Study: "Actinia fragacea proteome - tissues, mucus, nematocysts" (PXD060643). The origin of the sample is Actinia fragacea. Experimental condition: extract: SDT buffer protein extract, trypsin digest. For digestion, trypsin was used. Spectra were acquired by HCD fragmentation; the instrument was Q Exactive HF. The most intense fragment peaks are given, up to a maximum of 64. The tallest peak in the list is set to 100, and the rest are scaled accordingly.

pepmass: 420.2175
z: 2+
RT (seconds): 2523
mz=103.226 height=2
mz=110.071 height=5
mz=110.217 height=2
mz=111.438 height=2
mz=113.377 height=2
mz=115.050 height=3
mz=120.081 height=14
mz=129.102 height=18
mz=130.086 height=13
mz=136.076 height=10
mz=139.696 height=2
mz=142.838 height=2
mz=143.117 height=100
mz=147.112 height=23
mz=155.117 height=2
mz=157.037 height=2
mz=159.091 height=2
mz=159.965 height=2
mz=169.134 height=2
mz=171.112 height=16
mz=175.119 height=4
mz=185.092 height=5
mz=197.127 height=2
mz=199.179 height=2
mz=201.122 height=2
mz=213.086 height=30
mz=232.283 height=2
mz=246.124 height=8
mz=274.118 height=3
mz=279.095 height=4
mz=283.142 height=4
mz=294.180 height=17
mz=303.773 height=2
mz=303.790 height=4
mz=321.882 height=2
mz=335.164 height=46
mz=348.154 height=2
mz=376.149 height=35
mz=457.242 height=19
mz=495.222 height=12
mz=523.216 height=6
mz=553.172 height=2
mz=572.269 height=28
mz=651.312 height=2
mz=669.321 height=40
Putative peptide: GIPDYFK
Reliability: 99%
Lower-ranked matches: none found
Precursor mass error: -2.4 ppm | Matched intensity: 84% | Bond coverage: 5 of 6 | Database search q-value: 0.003 | Specificity: one end was not made by the enzyme
Labelled peaks: F immonium 120.081 | y1-H2O 129.102 | y1-NH3 130.086 | Y immonium 136.076 | a2 143.117 | y1 147.112 | b2 171.112 | int. PD-CO 185.092 | int. PD 213.086 | int. DY 279.095 | y2 294.180 | y5++ 335.164 | int. PDY 376.149 | y3 457.242 | int. PDYF 523.216 | y4 572.269 | y5-H2O 651.312 | y5 669.321